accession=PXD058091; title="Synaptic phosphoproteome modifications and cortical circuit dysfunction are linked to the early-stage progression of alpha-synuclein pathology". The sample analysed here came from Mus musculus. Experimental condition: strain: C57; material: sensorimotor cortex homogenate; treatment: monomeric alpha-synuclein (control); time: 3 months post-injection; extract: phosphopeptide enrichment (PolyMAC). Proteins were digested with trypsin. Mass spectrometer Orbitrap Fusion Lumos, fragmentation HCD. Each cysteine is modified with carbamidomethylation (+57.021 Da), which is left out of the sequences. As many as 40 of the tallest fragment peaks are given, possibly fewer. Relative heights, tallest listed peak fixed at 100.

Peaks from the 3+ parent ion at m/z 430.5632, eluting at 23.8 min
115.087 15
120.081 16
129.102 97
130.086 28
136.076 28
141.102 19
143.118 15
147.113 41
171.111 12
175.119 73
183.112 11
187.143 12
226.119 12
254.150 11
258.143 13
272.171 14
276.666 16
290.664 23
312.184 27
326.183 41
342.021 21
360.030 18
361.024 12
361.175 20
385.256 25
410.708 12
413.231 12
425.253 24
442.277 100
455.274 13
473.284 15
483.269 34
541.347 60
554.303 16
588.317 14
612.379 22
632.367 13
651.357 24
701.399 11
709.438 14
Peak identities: 175.119 is y1 +R, 385.256 is y3 +PL, 442.277 is y4 +G, 541.347 is y5 +V, 612.379 is y6 +A, 709.438 is y7 +P, 425.253 is y4-NH3, 483.269 is b4-H3PO4, 290.664 is b5-H3PO4²⁺, 651.357 is b6-H3PO4, 326.183 is b6-H3PO4²⁺, 143.118 is AV-CO internal, 171.111 is AV internal, 254.150 is VGP internal
Candidate peptides:
1. RKS[+79.9663]EPAVGPLR, confident
Modifications: phosphorylation on S3
Molecular formula: C52H93N18O18P
Calculated mass: 1288.6653 Da
Cleavages seen: 6 of 10
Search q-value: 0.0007
Measured neutral mass: 1288.668 Da
Order taken from the database: R1-E4, P9-L10